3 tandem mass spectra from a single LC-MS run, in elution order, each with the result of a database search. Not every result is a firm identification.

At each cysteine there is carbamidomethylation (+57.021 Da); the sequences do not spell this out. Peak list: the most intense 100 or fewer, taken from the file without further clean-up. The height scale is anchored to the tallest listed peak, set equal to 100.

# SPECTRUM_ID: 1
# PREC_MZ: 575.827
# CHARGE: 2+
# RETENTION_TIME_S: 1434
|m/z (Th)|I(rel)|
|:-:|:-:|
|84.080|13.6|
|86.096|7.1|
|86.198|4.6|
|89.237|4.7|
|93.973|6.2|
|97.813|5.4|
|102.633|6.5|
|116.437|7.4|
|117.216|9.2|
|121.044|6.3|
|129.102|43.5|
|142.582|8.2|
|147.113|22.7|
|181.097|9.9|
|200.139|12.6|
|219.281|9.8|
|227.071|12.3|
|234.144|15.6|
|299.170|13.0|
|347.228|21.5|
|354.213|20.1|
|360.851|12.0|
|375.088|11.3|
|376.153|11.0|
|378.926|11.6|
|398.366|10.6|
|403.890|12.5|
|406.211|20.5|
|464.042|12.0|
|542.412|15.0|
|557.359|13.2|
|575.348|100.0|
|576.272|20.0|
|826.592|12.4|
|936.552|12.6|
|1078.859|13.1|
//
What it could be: unknown

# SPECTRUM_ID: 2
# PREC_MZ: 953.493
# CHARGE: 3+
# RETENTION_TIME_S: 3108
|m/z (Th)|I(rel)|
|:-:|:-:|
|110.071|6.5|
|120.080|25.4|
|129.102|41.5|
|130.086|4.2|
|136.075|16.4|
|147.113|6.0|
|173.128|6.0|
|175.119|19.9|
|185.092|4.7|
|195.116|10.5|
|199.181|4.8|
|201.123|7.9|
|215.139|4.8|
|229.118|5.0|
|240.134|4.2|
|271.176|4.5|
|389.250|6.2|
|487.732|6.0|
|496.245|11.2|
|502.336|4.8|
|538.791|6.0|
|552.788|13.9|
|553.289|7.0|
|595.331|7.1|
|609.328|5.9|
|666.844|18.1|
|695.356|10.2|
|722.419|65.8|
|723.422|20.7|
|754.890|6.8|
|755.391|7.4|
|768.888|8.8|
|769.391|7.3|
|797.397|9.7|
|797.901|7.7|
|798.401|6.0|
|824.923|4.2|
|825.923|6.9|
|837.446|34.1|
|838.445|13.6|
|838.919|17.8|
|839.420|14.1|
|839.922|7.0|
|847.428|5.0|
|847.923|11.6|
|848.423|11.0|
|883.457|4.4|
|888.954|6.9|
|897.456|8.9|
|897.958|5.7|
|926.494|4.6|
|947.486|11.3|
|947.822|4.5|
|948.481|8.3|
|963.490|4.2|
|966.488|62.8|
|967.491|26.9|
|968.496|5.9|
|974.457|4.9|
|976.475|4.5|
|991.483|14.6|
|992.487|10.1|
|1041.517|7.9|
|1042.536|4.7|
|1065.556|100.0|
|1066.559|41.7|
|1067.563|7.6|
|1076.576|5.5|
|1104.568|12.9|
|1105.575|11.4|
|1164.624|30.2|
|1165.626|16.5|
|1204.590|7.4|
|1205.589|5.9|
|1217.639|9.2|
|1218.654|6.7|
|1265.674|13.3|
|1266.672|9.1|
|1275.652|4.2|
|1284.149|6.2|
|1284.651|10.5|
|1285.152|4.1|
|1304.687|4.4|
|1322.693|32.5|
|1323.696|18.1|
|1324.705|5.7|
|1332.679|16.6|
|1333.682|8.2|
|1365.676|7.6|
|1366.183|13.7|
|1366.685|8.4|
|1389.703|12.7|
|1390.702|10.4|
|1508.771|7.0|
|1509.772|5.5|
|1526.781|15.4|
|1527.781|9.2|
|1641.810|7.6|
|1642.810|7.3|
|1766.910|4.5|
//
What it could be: no reliable match

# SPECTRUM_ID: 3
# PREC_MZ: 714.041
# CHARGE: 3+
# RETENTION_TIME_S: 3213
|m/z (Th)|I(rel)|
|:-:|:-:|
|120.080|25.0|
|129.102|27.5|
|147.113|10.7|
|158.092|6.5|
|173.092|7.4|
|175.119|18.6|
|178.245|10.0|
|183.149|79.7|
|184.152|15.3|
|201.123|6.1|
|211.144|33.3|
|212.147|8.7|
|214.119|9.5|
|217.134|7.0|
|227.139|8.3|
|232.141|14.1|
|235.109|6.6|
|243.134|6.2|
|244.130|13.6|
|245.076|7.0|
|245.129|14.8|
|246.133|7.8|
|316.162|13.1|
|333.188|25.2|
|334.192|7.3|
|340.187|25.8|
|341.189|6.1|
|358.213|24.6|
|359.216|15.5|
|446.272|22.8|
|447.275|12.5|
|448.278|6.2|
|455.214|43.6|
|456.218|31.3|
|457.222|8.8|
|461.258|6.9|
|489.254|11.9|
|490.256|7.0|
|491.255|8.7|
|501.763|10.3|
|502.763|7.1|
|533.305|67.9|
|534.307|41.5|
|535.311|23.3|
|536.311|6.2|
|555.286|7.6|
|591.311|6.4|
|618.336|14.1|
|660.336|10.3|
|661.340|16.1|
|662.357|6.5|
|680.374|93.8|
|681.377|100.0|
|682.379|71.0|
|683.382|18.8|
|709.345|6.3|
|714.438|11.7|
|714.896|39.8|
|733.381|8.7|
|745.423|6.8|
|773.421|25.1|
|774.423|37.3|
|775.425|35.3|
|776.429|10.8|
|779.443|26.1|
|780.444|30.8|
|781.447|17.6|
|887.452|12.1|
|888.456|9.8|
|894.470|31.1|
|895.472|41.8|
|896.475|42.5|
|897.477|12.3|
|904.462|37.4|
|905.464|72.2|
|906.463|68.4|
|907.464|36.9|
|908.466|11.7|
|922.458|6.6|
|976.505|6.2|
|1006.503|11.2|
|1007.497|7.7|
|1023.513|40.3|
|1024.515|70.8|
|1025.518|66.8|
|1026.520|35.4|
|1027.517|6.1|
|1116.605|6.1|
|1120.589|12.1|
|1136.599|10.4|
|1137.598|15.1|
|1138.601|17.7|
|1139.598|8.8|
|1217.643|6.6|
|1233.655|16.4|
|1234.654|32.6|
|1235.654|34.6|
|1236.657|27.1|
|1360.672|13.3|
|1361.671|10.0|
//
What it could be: unidentified
Part of the spectrum fits: ATDKPFLMPIEDVFSITGR [z=3] - b2 173.092, y1 175.119, y2 232.141, y3 333.188, y4 446.272, y5 533.305, b6 660.336, y6 680.374, b7 773.421, y7 779.443, y8 894.470, b8 904.462, y9 1023.513, y10 1136.599, y11 1233.655

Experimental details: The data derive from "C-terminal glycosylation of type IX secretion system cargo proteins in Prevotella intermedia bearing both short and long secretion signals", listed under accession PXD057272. The sample under study is from Prevotella intermedia ATCC 25611 = DSM 20706. Enzymatic digestion was performed using trypsin. The peptides were measured on Orbitrap Fusion Lumos.